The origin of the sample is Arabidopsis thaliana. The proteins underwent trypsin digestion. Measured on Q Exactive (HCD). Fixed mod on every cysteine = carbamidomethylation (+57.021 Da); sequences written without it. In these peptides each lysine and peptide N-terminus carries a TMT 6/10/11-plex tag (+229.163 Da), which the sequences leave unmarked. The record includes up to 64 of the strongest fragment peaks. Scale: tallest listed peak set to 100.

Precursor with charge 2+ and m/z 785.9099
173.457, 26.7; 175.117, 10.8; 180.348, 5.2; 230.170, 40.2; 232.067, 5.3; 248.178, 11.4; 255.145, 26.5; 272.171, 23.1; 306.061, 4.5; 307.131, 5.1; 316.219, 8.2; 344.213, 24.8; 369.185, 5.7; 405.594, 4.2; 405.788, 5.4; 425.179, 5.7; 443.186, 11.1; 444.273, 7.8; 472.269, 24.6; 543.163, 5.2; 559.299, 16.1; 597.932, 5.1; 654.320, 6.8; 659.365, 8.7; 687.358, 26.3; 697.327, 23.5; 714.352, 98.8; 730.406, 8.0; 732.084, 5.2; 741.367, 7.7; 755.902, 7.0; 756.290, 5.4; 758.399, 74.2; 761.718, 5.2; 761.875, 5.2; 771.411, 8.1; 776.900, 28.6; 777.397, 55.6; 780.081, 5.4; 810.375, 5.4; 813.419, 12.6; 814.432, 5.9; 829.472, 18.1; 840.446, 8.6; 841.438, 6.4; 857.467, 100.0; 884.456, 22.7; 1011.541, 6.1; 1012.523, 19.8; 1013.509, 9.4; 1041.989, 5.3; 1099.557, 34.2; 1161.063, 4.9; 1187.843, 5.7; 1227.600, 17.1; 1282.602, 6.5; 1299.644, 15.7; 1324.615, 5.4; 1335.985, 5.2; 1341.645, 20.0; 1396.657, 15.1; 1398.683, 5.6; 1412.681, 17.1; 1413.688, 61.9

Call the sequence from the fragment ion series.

Neutral precursor mass: 1569.805 Da, from m/z 785.9099 at charge 2+.

For the y series, read from the C-terminus and start from water plus a proton (19.018):
y1 175.117: +156.099 = R
y2 272.171: +97.054 = P
y ion 714.352: +442.181 = an unread stretch
y ion 813.419: +99.067 = V
y ion 884.456: +71.037 = A
y ion 1012.523: +128.067 = Q
y ion 1099.557: +87.034 = S
y ion 1227.600: +128.043 = Q
Whole peptide (MH+) minus the last y ion: 343.21 = N with the terminal +229.16

From the N-terminus, the b series, with one proton (1.007) as its origin:
b1 344.213: +343.206 = N with the terminal +229.16
b2 472.269: +128.056 = Q
b3 559.299: +87.030 = S
b4 687.358: +128.059 = Q
b5 758.399: +71.041 = A
b6 857.467: +99.068 = V
b8 1011.541: +154.074 = a gap consistent with G + P
b ion 1299.644: +288.103 = a gap consistent with C(+57.02) + Q
Subtracting water and the last b ion from MH+: 253.16 = a gap consistent with P + R

These steps get as far as NQSQAV(154.074 Da)(288.103 Da)PR, leaving the gaps open.

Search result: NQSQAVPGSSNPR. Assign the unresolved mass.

The gap of 154.074 is PG, calculated 154.074.
The gap of 288.103 is SSN, calculated 288.107.
Its calculated mass is 1569.806 Da, and the precursor gives 1569.805.

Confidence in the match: 99%
Ion assignments: 857.467 is b6; 714.352 is y7; 758.399 is b5; 777.397 is parent-NH3++; 230.170 is intact tag; 1099.557 is y11; 776.900 is parent-H2O++; 255.145 is y2-NH3; 687.358 is b4; 344.213 is b1; 472.269 is b2; 697.327 is y7-NH3; 272.171 is y2; 884.456 is y9; 1012.523 is y10; 829.472 is a6; 1227.600 is y12; 559.299 is b3; 1299.644 is b11; 813.419 is y8; 443.186 is int PGSSN; 175.117 is y1; 659.365 is a4; 840.446 is b6-NH3; 316.219 is a1; 730.406 is a5; 444.273 is a2; 741.367 is b5-NH3; 1011.541 is b8; 369.185 is y3-NH3